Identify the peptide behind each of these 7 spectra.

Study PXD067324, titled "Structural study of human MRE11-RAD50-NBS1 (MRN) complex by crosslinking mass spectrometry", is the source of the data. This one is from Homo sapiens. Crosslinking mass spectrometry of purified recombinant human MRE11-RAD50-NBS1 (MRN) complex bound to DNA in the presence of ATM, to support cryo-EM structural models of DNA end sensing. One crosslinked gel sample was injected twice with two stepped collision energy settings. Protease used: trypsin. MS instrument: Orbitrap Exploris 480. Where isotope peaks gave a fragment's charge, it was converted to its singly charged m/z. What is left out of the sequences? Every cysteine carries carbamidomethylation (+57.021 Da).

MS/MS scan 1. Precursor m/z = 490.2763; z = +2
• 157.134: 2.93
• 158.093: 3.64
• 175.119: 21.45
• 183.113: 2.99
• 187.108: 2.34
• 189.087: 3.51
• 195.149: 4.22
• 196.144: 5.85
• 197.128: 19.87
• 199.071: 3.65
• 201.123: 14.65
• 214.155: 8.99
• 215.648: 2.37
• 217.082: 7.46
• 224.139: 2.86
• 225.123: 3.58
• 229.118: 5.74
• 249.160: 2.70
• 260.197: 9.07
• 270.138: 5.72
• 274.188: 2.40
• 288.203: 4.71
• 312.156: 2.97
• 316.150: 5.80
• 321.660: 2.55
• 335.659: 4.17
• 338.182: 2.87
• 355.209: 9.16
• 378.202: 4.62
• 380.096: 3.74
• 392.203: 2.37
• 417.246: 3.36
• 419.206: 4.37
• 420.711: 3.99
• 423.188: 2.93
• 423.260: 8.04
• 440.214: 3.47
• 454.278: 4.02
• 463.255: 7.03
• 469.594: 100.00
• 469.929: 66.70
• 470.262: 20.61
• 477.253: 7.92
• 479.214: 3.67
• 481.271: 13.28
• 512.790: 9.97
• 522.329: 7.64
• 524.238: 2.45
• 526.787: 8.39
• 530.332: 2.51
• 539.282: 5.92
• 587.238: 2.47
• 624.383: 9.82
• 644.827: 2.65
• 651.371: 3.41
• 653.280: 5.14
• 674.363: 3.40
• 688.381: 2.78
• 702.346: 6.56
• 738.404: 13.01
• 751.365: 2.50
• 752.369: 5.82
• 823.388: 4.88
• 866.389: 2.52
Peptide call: QLSEVYIK
Conf.: 0.99
Peak identities:
precursor-H2O++ 481.271
y_6 738.404
y_2 260.197
a_2 214.155
y_3 423.260
y_4 522.329
b_6-H2O 702.346
b_5-H2O 539.282
b_2-NH3 225.123
b_4-H2O 440.214
y_5 651.371
y_7-H2O++ 417.246
b_3-NH3 312.156
b_2-H2O 224.139

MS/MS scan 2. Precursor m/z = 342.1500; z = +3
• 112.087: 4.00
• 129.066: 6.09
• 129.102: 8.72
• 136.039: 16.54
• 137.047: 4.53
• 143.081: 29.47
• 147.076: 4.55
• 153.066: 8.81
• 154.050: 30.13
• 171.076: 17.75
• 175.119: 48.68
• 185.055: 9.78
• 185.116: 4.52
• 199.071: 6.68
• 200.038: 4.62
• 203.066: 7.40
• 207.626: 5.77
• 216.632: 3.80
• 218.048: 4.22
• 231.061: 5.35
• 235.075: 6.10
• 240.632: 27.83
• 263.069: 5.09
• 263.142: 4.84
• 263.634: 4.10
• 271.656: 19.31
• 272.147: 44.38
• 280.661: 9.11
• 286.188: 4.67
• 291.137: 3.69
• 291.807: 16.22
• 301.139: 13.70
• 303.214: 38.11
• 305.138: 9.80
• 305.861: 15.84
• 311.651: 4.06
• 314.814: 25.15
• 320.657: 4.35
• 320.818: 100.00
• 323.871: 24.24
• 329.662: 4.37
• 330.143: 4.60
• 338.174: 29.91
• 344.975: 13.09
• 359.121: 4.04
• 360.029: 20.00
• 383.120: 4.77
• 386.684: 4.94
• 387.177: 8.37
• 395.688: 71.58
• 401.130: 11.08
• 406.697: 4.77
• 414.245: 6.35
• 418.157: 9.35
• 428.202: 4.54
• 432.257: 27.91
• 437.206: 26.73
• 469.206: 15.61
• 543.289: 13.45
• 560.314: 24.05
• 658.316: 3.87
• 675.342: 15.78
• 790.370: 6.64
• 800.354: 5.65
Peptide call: SM[Oxidation]DDQEKR
Conf.: 0.99
Peak identities:
precursor-CH4SO+++ 320.818
y_6++ 395.688
y_1 175.119
y_4-NH3++ 272.147
y_2 303.214
y_5++ 338.174
y_3 432.257
y_7-CH4SO++ 437.206
y_4 560.314
y_4-H2O++ 271.656
b_2-CH4SO 171.076
y_5 675.342
y_7++ 469.206
y_4-NH3 543.289
b_4-CH4SO 401.130
y_4++ 280.661
y_6-NH3++ 387.177
internal DD-CO 203.066
y_6 790.370
y_3-H2O 414.245
b_2 235.075
y_3-H2O++ 207.626
internal DD 231.061
internal M[Oxidation]D 263.069
y_6-H2O++ 386.684
y_2-NH3 286.188
y_5-NH3++ 329.662
internal DDQ 359.121
Imm-R-NH3 112.087
y_5-NH3 658.316
y_3++ 216.632

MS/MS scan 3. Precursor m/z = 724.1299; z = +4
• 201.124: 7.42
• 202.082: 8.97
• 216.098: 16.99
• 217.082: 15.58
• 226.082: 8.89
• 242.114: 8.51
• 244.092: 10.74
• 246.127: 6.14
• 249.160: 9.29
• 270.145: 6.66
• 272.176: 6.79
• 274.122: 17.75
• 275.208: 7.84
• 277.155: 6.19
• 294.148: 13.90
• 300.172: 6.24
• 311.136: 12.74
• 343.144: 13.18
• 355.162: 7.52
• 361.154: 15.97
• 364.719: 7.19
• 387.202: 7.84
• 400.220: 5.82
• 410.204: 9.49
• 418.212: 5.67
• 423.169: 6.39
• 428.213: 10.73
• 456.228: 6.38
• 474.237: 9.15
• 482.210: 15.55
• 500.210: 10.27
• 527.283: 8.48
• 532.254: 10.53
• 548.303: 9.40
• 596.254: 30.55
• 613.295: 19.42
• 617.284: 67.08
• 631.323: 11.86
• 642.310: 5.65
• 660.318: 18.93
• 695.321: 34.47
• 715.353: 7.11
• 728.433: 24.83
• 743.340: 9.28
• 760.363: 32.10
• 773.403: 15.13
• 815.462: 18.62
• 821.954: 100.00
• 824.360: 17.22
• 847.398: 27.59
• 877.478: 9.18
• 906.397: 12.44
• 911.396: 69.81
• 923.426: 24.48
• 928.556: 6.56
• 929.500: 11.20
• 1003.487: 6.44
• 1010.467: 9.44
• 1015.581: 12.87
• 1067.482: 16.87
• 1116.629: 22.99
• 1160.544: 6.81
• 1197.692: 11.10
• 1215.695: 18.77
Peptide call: NEQQLFYISQPGSSVVTSLSPGEAVKK
Conf.: 0.99
Peak identities:
y_17++ 821.954
b_6 760.363
y_7 728.433
b_7 923.426
y_11 1116.629
b_5 613.295
y_12 1215.695
y_8 815.462
a_2 216.098
y_10 1015.581
internal FY 311.136
b_7-NH3 906.397
y_19++ 929.500
y_12-H2O 1197.692
b_2 244.092
internal PGSSV 428.213
b_4 500.210
y_17+++ 548.303
internal YI-CO 249.160
b_6-NH3 743.340
y_18-NH3++ 877.478
b_2-H2O 226.082
internal PGS 242.114
internal PGSSVV 527.283
y_2 275.208
internal PGEA 355.162
internal IS 201.124
y_7++ 364.719
internal YI 277.155

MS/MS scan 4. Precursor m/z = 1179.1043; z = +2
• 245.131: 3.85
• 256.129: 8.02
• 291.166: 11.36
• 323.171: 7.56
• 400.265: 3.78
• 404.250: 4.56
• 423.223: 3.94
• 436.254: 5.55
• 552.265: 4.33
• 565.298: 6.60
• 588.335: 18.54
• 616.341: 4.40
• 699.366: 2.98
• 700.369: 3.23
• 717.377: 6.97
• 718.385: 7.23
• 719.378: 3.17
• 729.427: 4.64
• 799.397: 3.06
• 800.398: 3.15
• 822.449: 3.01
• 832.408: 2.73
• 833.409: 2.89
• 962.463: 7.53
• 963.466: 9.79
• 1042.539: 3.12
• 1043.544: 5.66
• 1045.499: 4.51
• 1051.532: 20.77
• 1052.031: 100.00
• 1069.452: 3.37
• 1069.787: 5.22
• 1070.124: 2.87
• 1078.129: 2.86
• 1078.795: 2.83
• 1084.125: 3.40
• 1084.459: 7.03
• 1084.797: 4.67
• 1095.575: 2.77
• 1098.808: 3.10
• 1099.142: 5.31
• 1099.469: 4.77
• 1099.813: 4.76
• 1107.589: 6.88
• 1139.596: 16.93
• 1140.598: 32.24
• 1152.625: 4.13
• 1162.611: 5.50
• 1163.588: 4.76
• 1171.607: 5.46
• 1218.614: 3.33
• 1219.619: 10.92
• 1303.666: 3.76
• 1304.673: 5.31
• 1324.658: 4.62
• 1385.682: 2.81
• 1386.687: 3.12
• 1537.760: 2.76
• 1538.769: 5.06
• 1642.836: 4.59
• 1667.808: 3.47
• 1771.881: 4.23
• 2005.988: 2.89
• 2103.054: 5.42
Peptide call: KQPPQIESFYPPLDEPSIGSK
Conf.: 0.90
Peak identities:
y_6 588.335
y_11 1139.596
y_3 291.166
y_7 717.377
y_4 404.250
b_10 1218.614
y_10 1042.539
y_7-H2O 699.366
y_15++ 833.409
y_8 832.408

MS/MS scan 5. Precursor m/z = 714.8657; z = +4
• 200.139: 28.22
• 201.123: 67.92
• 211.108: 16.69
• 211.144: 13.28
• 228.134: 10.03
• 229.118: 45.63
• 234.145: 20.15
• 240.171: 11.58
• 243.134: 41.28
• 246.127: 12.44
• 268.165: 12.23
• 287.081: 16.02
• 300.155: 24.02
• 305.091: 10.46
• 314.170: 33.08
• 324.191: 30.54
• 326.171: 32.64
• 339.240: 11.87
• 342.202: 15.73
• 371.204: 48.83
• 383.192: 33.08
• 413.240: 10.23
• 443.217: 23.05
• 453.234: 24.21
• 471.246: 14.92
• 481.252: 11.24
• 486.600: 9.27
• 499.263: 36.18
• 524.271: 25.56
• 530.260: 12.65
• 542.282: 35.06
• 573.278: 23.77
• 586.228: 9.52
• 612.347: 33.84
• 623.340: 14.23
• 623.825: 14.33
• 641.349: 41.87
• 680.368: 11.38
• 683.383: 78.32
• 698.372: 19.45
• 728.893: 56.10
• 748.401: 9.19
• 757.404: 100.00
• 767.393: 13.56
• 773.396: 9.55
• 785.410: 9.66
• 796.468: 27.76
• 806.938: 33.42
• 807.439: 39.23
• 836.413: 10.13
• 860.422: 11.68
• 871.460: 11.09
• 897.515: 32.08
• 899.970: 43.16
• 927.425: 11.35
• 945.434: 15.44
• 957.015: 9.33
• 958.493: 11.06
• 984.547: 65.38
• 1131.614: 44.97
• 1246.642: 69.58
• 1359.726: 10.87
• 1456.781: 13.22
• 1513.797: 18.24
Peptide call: EVLEAVGSCLGEVGPIDFSTIAIQHSK
Conf.: 0.99
Peak identities:
y_14++ 757.404
y_6 683.383
y_11 1246.642
a_2 201.123
y_9 984.547
y_13++ 728.893
y_3 371.204
b_2 229.118
y_10 1131.614
y_17++ 899.970
b_6 641.349
internal LE 243.134
y_15++ isotope 807.439
y_4 499.263
b_5 542.282
y_5 612.347
y_15++ 806.938
internal LEA 314.170
internal EVGP 383.192
internal PID 326.171
y_8 897.515
b_3-H2O 324.191
y_7 796.468
b_5-H2O 524.271
b_4-H2O 453.234
internal EAV 300.155
y_2 234.145
b_7 698.372
y_14 1513.797
b_2-H2O 211.108
internal GSC-H2O 287.081
b_3 342.202
b_9 945.434
b_4 471.246
y_11++ 623.825
b_6-H2O 623.340
b_8-H2O 767.393
internal PI 211.144
y_13 1456.781
internal GPI 268.165
y_12++ 680.368
b_9-H2O 927.425
y_4-H2O 481.252
y_16++ 871.460
y_12 1359.726
internal GSC 305.091
internal VLEA 413.240
internal AVG 228.134
b_8 785.410
y_14-H2O++ 748.401

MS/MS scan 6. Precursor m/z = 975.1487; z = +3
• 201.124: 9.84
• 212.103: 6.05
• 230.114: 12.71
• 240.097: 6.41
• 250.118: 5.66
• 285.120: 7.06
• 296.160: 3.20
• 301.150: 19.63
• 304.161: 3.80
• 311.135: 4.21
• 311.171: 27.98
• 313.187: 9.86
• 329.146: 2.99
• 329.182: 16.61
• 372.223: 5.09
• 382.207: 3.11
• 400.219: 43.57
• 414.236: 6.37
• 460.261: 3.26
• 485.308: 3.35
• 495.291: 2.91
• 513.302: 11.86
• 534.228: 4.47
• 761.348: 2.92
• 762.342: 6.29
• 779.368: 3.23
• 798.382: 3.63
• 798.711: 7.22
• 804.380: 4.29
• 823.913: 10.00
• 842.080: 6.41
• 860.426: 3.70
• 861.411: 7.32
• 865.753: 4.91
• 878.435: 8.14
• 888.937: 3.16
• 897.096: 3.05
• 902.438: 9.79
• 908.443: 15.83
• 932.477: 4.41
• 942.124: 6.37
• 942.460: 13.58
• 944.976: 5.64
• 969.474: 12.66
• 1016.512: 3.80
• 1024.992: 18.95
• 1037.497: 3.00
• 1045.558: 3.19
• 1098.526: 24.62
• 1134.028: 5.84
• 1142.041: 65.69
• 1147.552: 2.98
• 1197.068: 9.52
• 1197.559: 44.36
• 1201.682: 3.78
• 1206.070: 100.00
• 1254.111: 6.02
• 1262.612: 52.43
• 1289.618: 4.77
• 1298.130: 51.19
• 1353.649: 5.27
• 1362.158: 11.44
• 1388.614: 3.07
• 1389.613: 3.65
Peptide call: VTQAIQSFCLEKIEEMLENAERER
Conf.: 0.99
Peak identities:
y_19++ 1206.070
y_18++ 1142.041
y_20++ 1262.612
y_21++ 1298.130
y_19-NH3++ 1197.559
b_4 400.219
b_3-H2O 311.171
y_17++ 1098.526
internal TQA 301.150
y_16++ 1024.992
b_3 329.182
y_22+++ 908.443
y_23+++ isotope 942.460
internal TQ 230.114
precursor-NH3+++ 969.474
b_5 513.302
y_22++ 1362.158
y_13++ 823.913
internal QAI 313.187
b_2 201.124
y_19-H2O++ 1197.068
y_23+++ 942.124
internal TQAI 414.236
internal TQ-H2O 212.103
y_15++ 944.976
y_22-NH3++ 1353.649
a_4 372.223
y_21+++ 865.753
y_21-NH3++ 1289.618
y_2 304.161
y_8 1016.512
y_11-NH3 isotope 1389.613
a_5 485.308
y_3 460.261
b_4-H2O 382.207
y_11-NH3 1388.614
y_9 1147.552
b_5-H2O 495.291

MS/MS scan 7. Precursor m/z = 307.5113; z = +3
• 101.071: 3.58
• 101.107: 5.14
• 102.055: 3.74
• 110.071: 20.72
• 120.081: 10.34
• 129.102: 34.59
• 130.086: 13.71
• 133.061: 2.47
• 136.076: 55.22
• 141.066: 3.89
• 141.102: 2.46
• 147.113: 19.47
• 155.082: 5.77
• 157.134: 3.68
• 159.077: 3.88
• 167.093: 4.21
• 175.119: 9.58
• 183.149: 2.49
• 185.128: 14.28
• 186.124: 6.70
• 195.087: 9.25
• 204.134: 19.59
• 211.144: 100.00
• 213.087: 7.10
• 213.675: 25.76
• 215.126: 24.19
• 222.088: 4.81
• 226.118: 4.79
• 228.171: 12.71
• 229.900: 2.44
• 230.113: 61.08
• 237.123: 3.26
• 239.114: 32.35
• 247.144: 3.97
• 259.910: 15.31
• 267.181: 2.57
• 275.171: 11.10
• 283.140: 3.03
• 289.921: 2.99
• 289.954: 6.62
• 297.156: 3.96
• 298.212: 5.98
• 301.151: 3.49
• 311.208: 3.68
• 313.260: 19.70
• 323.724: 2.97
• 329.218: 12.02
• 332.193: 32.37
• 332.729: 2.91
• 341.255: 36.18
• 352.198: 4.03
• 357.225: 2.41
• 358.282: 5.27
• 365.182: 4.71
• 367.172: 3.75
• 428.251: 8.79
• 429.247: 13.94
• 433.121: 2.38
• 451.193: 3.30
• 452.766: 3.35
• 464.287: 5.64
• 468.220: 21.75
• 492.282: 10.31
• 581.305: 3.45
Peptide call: KVTYPGAGK
Conf.: 0.99
Peak identities:
b_2-NH3 211.144
Imm-Y 136.076
y_1-H2O 129.102
y_4 332.193
y_5++ 215.126
y_2 204.134
y_1 147.113
y_5 429.247
y_1-NH3 130.086
b_2 228.171
b_3 329.218
y_3 275.171
b_4 492.282
y_2-H2O 186.124
internal PG 155.082
a_4 464.287
a_1 101.107
internal PGA 226.118
b_3-H2O 311.208
internal PGAG 283.140